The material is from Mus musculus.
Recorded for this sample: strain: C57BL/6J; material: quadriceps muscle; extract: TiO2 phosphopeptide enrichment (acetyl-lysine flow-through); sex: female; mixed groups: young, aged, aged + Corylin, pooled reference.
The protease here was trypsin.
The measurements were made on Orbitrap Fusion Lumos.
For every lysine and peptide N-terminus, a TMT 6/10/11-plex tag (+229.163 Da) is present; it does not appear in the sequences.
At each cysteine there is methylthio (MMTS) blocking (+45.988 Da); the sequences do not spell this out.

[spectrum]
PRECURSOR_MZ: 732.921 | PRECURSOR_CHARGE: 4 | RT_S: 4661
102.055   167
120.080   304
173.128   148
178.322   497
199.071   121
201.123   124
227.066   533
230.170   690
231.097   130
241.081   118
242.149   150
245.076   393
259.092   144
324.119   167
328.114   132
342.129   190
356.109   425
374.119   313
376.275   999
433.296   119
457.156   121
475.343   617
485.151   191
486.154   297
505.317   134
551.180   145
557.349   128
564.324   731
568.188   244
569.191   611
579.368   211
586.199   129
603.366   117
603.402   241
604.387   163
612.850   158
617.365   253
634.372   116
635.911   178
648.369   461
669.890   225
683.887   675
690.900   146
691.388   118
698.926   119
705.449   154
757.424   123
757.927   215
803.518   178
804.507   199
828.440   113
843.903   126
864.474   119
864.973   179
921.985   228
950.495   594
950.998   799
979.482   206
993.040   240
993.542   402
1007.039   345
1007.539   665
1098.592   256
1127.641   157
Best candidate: VVEVGSKIY[+79.9663]VDDGLISLQVK
Confidence: 0.99
Elemental formula: C122[13C]12H226N26[15N]3O40P; Bonds covered: 12 of 19; Source protein: Pyruvate kinase PKM (Pkm, P52480); Protein positions: 167-186; Species: Mus musculus; Neutral mass: 2927.655 Da; Stretches of unproven order: V1-E3, V4-K7, V10-D11, S16-L17
Peak assignments: 376.275 is y1, 950.998 is b13^2 iso1, 230.170 is whole tag, 1007.539 is b14^2 iso1, 475.343 is y2, 950.495 is b13^2, 1007.039 is b14^2, 1098.592 is b16-NH3^2, 603.402 is y3, 921.985 is b12^2, 757.927 is b9^2 iso1, 579.368 is b7^2, 864.973 is b11^2 iso1, 635.911 is b8^2, 803.518 is y5, 102.055 is E immonium, 557.349 is b3, 757.424 is b9^2, 864.474 is b11^2